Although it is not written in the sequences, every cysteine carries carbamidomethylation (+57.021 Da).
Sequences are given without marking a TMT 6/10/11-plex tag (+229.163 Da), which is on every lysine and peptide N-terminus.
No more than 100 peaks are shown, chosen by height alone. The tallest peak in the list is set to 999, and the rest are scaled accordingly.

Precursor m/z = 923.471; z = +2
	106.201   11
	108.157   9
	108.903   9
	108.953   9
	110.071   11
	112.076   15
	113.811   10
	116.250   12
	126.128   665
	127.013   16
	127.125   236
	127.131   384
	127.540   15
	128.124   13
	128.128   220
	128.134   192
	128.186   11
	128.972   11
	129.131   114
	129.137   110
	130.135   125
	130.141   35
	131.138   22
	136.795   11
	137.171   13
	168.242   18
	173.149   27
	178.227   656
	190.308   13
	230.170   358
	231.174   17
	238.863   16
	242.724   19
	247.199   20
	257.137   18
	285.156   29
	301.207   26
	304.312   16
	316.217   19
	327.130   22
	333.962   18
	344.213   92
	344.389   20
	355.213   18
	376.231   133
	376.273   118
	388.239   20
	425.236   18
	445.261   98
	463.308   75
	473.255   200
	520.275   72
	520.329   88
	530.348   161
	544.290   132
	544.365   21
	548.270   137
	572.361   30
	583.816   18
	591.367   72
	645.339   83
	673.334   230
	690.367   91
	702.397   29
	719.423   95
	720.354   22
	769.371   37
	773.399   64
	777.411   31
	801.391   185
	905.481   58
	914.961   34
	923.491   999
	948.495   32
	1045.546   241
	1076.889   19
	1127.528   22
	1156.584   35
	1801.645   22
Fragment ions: y(1) +K (376.273) | y(2) +S (463.308) | y(3) +G (520.329) | y(4) +A (591.367) | y(5) +Q (719.423) | y(8) +GGD (948.495) | y(9) +P (1045.546) | b(1) +N (344.213) | b(2) +E (473.255) | b(3) +A (544.290) | b(4) +E (673.334) | b(5) +Q (801.391) | b(9) (1127.528) | y(5)-NH3 (702.397) | y(10)-NH3 (1156.584) | a(1) (316.217) | a(2) (445.261) | a(4) (645.339) | a(5) (773.399) | p-NH3++ (914.961) | int. PGGD (327.130) | intact tag (230.170) | reporter ion (126.128) | reporter ion (127.125) | reporter ion (127.131) | reporter ion (128.124) | reporter ion (128.128) | reporter ion (128.134) | reporter ion (129.131) | reporter ion (129.137) | reporter ion (130.135) | reporter ion (130.141) | reporter ion (131.138) | intact tag isotope (231.174)
Proposed sequence: NEAEQPGGDQAGSK - 99%
Chemical formula: C70[13C]8H126N20[15N]2O29; Theoretical neutral mass: 1844.9270 Da; Matched intensity: 60%; Protein: Solute carrier family 38 member 10 (Slc38a10, E9PT23); Protein positions: 661-674; Measured neutral mass: 1844.927 Da

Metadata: The sample was prepared from Rattus norvegicus. Enzyme used for proteolysis: trypsin. Recorded with HCD fragmentation (instrument: Q Exactive).